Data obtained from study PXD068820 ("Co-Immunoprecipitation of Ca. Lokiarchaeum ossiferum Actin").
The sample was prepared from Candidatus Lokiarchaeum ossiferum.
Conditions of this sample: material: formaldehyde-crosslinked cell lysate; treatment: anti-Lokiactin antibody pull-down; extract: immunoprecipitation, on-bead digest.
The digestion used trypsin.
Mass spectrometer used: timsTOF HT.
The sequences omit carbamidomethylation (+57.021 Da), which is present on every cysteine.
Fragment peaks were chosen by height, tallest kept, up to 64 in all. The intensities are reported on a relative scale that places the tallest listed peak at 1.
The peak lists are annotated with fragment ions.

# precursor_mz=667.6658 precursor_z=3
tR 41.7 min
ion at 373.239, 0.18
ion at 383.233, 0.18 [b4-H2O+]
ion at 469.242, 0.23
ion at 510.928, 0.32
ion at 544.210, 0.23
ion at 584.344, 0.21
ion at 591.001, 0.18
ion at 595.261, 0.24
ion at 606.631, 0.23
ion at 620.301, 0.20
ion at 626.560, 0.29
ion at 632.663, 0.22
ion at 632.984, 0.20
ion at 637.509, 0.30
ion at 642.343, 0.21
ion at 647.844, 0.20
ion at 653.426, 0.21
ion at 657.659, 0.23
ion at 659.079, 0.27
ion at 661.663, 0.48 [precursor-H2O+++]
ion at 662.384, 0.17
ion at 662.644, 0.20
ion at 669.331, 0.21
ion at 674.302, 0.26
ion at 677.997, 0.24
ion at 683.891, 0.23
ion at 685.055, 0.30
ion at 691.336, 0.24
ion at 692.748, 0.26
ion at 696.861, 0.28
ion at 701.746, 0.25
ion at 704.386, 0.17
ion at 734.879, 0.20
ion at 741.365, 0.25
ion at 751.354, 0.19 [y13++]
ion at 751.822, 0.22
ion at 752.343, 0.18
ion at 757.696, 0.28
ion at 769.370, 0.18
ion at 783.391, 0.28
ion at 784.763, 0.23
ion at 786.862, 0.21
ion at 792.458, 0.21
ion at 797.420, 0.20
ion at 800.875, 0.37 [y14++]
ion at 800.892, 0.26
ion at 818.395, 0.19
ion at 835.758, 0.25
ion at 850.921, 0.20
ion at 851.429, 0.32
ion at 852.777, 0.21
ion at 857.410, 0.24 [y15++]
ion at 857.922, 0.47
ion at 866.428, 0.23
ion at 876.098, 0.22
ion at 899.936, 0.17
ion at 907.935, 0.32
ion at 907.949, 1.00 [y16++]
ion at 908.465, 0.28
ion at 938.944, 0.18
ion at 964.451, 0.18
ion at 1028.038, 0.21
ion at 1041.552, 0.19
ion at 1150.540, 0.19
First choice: SVTLVNTHWNETNAVMGK - tentative, 60%